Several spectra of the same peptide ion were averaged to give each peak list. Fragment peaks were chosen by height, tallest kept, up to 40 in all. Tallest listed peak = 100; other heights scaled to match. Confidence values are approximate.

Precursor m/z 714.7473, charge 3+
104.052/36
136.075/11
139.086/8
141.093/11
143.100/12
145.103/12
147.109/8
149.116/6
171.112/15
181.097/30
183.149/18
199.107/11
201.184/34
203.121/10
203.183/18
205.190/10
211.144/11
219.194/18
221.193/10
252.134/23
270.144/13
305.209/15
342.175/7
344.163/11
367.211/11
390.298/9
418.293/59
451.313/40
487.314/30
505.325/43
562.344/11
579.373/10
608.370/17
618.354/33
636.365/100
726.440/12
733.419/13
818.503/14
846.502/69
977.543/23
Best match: [iTRAQ8plex]-ISMPIMVAPTAFQK[iTRAQ8plex]
Confidence: 99%
Modified residues: an iTRAQ 8-plex tag on the N-terminus and an iTRAQ 8-plex tag on K14
Calculated mass: 2141.2202 Da
Matched intensity: 77%
Species: Arabidopsis thaliana
Order taken from the database: V7-A11
Peak assignments: 104.052 (imm(M)); 171.112 (int. VA); 181.097 (int. PT-H2O); 183.149 (int. PI-CO); 199.107 (int. PT); 211.144 (int. PI); 252.134 (int. APT-H2O); 270.144 (int. APT); 305.209 (tag ion); 390.298 (a1); 418.293 (b1); 451.313 (y1); 487.314 (b2-H2O); 505.325 (b2); 562.344 (y2-NH3); 579.373 (y2); 608.370 (a3); 618.354 (b3-H2O); 636.365 (b3); 726.440 (y3); 733.419 (b4); 818.503 (a5); 846.502 (b5); 977.543 (b6)

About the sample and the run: The sample comes from Arabidopsis thaliana. The technique used to fragment the peptides was HCD.